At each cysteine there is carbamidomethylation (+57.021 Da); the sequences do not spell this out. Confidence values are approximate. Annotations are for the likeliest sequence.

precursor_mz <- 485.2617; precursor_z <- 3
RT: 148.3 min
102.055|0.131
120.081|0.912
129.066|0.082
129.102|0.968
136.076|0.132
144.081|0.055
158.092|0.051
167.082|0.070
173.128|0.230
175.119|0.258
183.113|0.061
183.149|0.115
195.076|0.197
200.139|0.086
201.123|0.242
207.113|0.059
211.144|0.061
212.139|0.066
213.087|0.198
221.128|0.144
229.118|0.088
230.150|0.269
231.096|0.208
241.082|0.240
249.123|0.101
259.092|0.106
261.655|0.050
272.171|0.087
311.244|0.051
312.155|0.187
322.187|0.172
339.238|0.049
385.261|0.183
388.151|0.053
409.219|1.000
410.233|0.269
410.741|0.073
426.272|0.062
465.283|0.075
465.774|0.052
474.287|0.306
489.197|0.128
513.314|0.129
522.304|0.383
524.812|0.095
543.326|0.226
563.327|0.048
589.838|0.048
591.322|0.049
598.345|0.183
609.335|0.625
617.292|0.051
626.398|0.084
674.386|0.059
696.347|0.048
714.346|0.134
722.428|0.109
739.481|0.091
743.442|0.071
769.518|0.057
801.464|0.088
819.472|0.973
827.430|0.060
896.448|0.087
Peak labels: 175.119 = y1, 322.187 = y2, 409.219 = y3, 522.304 = y4, 261.655 = y4 2+, 609.335 = y5, 819.472 = y7, 474.287 = y8 2+, 524.812 = y9 2+, 598.345 = y10 2+, 259.092 = b2, 158.092 = y1-NH3, 591.322 = y5-H2O, 801.464 = y7-H2O, 465.283 = y8-H2O 2+, 465.774 = y8-NH3 2+, 589.838 = y10-NH3 2+, 241.082 = b2-H2O, 388.151 = b3-H2O, 489.197 = b4-H2O, 617.292 = b5-H2O, 714.346 = b6-H2O, 827.430 = b7-H2O, 102.055 = a1, 231.096 = a2, 173.128 = internal-LS-CO, 183.113 = internal-LS-H2O, 183.149 = internal-PL-CO, 201.123 = internal-LS, 211.144 = internal-PL, 212.139 = internal-TK-H2O, 221.128 = internal-FT-CO, 230.150 = internal-TK, 249.123 = internal-FT, 339.238 = internal-KPL, 426.272 = internal-KPLS, 120.081 = imm F
Best candidate: EEFTKPLSLSFR (prob. 0.99)
Precursor mass error: +1.4 ppm
Share of listed intensity explained: 67%
Bonds covered: 9 of 11
Observed mass: 1452.763 Da
Termini: one end was not made by the enzyme

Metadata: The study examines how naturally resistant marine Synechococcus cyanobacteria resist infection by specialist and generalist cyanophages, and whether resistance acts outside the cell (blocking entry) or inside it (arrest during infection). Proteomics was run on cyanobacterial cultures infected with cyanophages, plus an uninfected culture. Conditions of this sample: organism: Synechococcus; treatment: cyanophage infection. Enzymatic digestion was performed using trypsin. For these measurements the instrument was Q Exactive and fragmentation was done by HCD.